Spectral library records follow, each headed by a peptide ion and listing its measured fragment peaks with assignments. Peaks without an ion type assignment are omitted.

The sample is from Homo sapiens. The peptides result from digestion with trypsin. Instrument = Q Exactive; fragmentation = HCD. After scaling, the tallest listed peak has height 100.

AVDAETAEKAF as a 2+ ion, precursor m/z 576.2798
102.055;10 = imm(E)
120.081;32 = imm(F)
143.117;100 = a2
166.085;12 = y1
171.112;33 = b2
258.144;8 = a3
286.138;27 = b3
302.133;10 = int. AET
316.112;8 = int. DAE
329.182;11 = a4
357.176;7 = b4
365.217;15 = y3
494.260;3 = y4
565.299;5 = y5
666.342;6 = y6
866.425;3 = y8
981.441;7 = y9
How sure: almost certain, 99%